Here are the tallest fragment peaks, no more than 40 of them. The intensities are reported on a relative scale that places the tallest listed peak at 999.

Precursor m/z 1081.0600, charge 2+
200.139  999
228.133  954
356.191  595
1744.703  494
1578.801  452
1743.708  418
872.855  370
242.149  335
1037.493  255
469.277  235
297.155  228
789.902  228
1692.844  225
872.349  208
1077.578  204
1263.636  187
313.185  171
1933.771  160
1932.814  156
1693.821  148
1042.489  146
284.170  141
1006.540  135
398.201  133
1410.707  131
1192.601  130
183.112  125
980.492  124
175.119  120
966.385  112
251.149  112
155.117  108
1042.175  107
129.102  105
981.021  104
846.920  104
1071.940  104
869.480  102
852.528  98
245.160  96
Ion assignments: 129.102 y1-18, 200.139 a2, 228.133 b2, 242.149 internal-IQ, 251.149 internal-IH, 284.170 y2, 356.191 b3, 469.277 b4, 789.902 y15^2+, 846.920 y16^2+, 869.480 y8, 1006.540 y9, 1077.578 y10, 1192.601 y11, 1263.636 y12, 1410.707 y13, 1578.801 y15, 1692.844 y16
Candidate sequences:
1. (carb)-AIQINPAFADAHSNLASIHK [secure, 99%]
Elemental formula: C95H149N29O29
Calculated monoisotopic mass: 2160.1076 Da
Error: -1.0 ppm
Explained intensity: 57%
Bond coverage: 11 of 19
Protein match: UDP-N-acetylglucosamine--peptide N-acetylglucosaminyltransferase 110 kDa subunit (OGT, O15294)
Position in protein: 421-440
Organism: Homo sapiens

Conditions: Sample origin: Homo sapiens. Enzymatic digestion was performed using trypsin. How were the ions fragmented? By HCD.